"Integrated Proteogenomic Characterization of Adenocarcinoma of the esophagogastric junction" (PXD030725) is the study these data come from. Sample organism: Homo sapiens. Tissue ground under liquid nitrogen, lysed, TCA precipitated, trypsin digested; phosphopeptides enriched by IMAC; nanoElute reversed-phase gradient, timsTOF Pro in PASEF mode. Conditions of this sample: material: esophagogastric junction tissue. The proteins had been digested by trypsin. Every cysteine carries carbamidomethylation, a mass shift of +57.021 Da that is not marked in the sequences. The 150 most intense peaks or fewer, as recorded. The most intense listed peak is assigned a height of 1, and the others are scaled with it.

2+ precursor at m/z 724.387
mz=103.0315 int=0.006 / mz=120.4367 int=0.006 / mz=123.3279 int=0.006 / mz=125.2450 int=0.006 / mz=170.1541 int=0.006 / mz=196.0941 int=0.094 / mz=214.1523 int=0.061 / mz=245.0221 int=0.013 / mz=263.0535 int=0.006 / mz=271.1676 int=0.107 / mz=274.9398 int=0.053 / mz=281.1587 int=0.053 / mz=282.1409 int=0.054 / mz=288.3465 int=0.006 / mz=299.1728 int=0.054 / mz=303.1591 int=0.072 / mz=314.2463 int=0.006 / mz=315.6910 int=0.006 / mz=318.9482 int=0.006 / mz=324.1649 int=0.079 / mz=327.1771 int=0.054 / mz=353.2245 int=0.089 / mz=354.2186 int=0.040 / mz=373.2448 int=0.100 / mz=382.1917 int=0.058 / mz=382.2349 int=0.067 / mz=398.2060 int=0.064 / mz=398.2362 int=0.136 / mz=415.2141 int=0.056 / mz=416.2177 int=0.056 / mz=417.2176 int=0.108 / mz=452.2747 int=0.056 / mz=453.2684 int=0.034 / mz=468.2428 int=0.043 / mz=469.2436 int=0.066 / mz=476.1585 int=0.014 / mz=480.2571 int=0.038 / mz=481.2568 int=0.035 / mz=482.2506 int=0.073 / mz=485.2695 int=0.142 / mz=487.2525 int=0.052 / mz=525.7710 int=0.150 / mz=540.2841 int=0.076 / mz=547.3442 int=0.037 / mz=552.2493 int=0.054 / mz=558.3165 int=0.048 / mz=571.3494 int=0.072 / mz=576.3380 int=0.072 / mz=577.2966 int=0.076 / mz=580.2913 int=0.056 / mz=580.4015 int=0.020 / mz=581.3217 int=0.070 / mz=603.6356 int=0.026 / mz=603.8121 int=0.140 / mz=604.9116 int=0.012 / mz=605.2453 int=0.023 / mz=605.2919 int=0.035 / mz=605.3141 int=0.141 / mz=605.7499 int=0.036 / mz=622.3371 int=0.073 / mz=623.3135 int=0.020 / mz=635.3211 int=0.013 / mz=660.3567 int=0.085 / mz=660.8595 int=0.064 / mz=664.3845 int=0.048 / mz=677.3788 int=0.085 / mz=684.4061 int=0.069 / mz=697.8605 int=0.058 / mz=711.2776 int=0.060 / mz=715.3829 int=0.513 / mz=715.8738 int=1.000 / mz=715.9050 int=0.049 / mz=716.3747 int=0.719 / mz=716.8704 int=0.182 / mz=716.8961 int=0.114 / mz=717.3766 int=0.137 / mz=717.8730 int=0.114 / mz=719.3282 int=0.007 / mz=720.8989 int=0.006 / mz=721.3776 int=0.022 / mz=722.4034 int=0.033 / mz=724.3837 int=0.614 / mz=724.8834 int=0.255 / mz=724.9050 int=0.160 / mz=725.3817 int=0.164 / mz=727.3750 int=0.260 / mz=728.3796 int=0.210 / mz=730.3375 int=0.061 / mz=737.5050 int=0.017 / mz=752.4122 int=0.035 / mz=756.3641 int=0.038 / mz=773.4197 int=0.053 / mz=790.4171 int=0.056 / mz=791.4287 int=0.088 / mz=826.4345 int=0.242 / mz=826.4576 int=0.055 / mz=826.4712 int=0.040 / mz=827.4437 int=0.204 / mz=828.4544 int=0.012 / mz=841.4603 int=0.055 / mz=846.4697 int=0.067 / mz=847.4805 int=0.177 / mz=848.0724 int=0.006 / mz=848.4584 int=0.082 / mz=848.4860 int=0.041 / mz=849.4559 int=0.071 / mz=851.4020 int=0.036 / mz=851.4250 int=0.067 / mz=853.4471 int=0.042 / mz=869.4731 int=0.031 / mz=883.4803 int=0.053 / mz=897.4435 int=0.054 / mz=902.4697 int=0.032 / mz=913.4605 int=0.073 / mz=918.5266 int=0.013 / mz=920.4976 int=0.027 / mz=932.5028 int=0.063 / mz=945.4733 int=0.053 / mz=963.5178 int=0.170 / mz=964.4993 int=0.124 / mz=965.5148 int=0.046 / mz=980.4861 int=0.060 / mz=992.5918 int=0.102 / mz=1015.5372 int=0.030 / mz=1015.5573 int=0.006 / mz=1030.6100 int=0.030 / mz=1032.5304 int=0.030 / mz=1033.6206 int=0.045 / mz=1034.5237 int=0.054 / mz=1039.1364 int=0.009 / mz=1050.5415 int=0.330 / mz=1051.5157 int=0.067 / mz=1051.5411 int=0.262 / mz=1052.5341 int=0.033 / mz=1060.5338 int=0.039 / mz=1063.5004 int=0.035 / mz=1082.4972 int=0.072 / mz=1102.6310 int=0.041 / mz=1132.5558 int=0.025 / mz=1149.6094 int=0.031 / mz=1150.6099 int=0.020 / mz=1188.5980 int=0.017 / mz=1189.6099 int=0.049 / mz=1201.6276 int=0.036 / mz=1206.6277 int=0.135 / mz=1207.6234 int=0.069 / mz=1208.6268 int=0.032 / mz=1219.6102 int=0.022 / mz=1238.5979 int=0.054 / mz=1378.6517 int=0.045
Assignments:
- y5, 727.3750
- y6 +V, 826.4345
- y7 +H, 963.5178
- y7^2+, 482.2506
- y8 +S, 1050.5415
- y8^2+, 525.7710
- y9 +V, 1149.6094
- y10 +G, 1206.6277
- y10^2+, 603.8121
- y11^2+ +L, 660.3567
- b3 +QLG, 299.1728
- b4 +V, 398.2362
- b5 +S, 485.2695
- b6 +H, 622.3371
- y7-H2O, 945.4733
- y8-H2O, 1032.5304
- y9-NH3, 1132.5558
- y10-H2O, 1188.5980
- y10-NH3, 1189.6099
- b3-H2O, 281.1587
- b3-NH3, 282.1409
- b5-NH3, 468.2428
- b6-NH3, 605.3141
- b6-NH3^2+, 303.1591
- b8-NH3, 851.4250
- b9-NH3, 980.4861
- a2, 214.1523
- precursor-H2O^2+, 715.3829
- precursor-NH3^2+, 715.8738
- precursor^2+, 724.3837
- internal-VSH, 324.1649
- y11^2+ iso1, 660.8595
- precursor-NH3^2+ iso1, 716.3747
- precursor-NH3^2+ iso2, 716.8704
- precursor-NH3^2+ iso3, 717.3766
- precursor^2+ iso1, 724.8834
- precursor^2+ iso2, 725.3817
- y5 iso1, 728.3796
- y6 iso1, 827.4437
- y6 iso2, 828.4544
- y8 iso1, 1051.5411
- y9 iso1, 1150.6099
- y10 iso1, 1207.6234
- y10 iso2, 1208.6268
Plausible peptides: {"QLGVSHVFEYIR": "99%"}
Molecular formula: C67H102N18O18; Theoretical neutral mass: 1446.7619 Da; Share of listed intensity explained: 59%; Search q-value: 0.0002; Neutral mass: 1446.759 Da; Cleavage: one end was not made by the enzyme